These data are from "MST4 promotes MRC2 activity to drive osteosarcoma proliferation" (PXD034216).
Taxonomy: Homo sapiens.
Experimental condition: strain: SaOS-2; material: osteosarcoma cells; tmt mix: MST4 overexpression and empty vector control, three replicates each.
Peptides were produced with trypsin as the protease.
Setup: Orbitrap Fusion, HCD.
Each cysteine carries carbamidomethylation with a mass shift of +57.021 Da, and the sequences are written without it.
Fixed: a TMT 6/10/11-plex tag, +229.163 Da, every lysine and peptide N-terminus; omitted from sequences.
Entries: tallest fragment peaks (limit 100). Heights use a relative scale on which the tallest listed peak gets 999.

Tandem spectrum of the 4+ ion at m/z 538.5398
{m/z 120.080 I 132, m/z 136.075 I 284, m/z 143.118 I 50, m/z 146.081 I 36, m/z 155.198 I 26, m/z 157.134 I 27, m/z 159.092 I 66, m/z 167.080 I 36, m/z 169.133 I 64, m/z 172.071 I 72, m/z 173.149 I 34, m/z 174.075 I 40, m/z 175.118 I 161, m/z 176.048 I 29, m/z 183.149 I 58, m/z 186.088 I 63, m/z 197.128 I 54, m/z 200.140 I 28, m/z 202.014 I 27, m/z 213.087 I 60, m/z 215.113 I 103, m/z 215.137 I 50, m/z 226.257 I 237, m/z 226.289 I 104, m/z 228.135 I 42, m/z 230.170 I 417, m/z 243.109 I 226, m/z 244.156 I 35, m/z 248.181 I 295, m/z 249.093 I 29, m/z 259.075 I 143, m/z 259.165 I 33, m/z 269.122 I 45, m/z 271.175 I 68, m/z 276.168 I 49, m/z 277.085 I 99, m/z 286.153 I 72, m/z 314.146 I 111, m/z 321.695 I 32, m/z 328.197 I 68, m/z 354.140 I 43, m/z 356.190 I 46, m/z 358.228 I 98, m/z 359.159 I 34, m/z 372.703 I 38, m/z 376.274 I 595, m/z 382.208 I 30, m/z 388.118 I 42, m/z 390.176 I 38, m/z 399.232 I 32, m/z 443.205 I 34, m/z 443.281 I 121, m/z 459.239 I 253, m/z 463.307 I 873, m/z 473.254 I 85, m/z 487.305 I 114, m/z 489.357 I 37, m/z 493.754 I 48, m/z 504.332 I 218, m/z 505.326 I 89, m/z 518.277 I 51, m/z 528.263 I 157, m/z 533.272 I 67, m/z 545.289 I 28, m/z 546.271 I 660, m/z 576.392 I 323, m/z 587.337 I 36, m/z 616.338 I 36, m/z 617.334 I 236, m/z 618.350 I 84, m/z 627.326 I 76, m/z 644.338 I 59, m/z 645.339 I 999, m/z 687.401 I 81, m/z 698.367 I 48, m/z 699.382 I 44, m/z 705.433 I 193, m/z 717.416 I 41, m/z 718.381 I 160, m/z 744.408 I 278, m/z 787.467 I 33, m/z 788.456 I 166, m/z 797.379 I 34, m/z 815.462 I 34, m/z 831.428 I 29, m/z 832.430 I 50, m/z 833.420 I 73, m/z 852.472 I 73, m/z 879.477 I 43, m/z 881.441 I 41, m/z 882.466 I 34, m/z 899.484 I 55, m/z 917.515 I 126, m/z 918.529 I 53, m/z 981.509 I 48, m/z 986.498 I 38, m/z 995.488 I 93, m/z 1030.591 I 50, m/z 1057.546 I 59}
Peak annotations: y1 +K = 376.274 | y2 +S = 463.307 | y3 +L = 576.392 | y4 +E = 705.433 | y5 +M(+15.99) = 852.472 | y6 +E = 981.509 | b2 +ND = 459.239 | b3 +S = 546.271 | b4 +V = 645.339 | b5 +V = 744.408 | b10 = 1057.546 | y6-CH4SO = 917.515 | y7-CH4SO = 1030.591 | b3-H2O = 528.263 | b4-H2O = 627.326 | a3 = 518.277 | internal GGG = 172.071 | internal AGG = 186.088 | internal VAG = 228.135 | internal AGGG = 243.109 | internal EM(+15.99)-H2O = 259.075 | internal EM(+15.99) = 277.085 | intact tag = 230.170
Interpretation: NDSVVAGGGAIEM(+15.99)ELSK, 0.99
Molecular formula: C85[13C]8H157N21[15N]2O32S | Mass error: +0.3 ppm | Intensity explained: 52% | Bond coverage: 11 of 16 | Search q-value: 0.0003 | Protein: T-complex protein 1 subunit eta (CCT7, Q99832) | Taxon: Homo sapiens | Neutral mass: 2150.130 Da | Residues whose order the peaks leave open: N1-D2, A6-A10